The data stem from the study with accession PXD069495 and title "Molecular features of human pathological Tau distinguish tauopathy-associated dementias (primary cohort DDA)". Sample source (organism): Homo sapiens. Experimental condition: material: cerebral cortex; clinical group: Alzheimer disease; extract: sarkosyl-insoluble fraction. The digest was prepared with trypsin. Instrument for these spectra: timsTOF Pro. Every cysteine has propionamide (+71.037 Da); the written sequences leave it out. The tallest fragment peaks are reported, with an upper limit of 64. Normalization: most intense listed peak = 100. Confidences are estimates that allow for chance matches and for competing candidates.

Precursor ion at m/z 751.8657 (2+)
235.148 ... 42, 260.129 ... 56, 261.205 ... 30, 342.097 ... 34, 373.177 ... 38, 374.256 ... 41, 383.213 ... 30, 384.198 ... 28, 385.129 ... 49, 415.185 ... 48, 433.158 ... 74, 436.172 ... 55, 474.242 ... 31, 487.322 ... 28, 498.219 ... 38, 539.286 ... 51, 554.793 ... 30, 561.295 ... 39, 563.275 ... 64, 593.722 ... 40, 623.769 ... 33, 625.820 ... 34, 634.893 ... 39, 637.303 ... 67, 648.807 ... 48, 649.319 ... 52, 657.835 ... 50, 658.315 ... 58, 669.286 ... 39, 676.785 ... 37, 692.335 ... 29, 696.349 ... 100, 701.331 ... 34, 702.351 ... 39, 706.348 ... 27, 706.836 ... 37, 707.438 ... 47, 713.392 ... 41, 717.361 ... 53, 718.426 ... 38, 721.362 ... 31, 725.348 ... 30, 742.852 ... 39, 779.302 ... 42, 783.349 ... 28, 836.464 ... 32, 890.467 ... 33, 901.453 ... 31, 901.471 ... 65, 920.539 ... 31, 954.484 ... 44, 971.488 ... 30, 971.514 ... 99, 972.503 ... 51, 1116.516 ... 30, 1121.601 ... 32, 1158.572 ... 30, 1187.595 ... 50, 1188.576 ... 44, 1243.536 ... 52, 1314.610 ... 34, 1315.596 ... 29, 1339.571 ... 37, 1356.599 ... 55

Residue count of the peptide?
13 residues long.

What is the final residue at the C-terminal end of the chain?
Lysine, written K.

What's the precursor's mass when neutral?
In daltons, 1501.717, from (m/z − 1.00728) × 2.

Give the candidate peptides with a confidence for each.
{"TSEDVAEM(+15.99)HNILK": 0.98}

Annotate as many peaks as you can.
mz,ion
433.158,b4
487.322,y4
648.807,y11-H2O^2
649.319,y11-NH3^2
692.335,y12-H2O^2
701.331,y12^2
742.852,p-H2O^2
954.484,y8-NH3
971.488,y8
1243.536,b11
1314.610,y11
1339.571,b12-NH3
1356.599,b12

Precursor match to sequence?
Calculated m/z: 751.8614; error: +5.7 ppm.

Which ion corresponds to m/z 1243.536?
The peak at m/z 1243.536 is assigned to b11, which represents the first 11 residues (TSEDVAEMHNI), charge 1+.